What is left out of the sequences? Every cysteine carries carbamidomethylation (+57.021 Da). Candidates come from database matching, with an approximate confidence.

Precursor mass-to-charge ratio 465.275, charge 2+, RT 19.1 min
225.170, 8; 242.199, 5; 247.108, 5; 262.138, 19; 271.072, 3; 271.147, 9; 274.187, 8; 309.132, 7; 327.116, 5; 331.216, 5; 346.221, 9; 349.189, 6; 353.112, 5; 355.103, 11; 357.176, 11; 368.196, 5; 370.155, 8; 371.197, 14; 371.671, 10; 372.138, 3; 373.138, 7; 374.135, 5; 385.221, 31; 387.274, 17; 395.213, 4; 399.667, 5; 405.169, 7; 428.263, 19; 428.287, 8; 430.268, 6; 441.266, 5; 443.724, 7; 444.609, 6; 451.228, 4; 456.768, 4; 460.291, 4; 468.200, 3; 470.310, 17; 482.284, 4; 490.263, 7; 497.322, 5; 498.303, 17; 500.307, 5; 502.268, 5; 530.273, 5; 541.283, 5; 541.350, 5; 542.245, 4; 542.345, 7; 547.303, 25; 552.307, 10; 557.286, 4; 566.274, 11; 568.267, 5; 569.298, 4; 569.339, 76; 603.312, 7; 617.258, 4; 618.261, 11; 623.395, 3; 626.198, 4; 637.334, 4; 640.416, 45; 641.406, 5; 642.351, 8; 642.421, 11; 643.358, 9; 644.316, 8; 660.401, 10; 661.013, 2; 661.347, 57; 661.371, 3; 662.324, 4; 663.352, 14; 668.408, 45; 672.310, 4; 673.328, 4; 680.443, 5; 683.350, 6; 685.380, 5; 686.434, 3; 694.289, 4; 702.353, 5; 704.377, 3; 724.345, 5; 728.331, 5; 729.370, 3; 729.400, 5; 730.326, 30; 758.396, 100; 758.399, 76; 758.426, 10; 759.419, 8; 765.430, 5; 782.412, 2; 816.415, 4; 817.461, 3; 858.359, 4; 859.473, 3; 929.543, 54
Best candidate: RIDIAVKD
Conf.: 85%
Molecular formula: C40H72N12O13
Matched intensity: 28%
Cleavages seen: 4 of 7
Source protein: Heat shock protein, Hsp20 family (BruAb1_0159, Q57FL3)
Protein's organism: Brucella abortus
Neutral mass: 928.535 Da
Order not fixed by the main ion series: R1-D3, K7-D8
Annotated peaks:
569.339	b5
929.543	prec
640.416	a6
668.408	b6
385.221	b3
262.138	y2
470.310	a4
498.303	b4
642.351	y6-H2O
242.199	a2
368.196	b3-NH3
Another precursor seems to contribute: AVPNCIVR (2+, m/z 464.76): y2 274.187, y3 387.274, y4 547.303, y5 661.347, y6 758.396

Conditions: Taxon: Brucella abortus. Digested with trypsin. The instrument in this experiment was timsTOF Pro.